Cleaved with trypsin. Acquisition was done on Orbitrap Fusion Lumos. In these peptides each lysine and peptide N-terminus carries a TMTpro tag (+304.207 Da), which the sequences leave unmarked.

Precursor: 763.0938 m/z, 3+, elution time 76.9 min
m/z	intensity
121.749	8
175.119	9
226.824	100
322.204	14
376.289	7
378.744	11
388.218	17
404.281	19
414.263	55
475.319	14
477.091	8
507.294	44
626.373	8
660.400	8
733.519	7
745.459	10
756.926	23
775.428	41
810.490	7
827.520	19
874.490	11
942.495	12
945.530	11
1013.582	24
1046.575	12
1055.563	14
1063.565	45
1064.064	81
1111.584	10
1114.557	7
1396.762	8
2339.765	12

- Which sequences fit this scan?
  - VAGQDVATLDADALAQLRR (very strong, 99%)

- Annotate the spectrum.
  {"175.119": "y1 +R", "322.204": "y5^2", "378.744": "y6^2 +L", "827.520": "y7 +A", "414.263": "y7^2", "1013.582": "y9 +AD", "507.294": "y9^2", "756.926": "y14^2", "942.495": "y18^2", "404.281": "b1 +V", "475.319": "b2 +A", "660.400": "b4 +GQ", "775.428": "b5 +D", "874.490": "b6 +V", "945.530": "b7 +A", "1046.575": "b8 +T", "626.373": "y5-17", "810.490": "y7-17", "1111.584": "y10-17", "1396.762": "y13-17", "376.289": "a1"}

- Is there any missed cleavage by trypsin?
  Number missed: 1, directly after R18.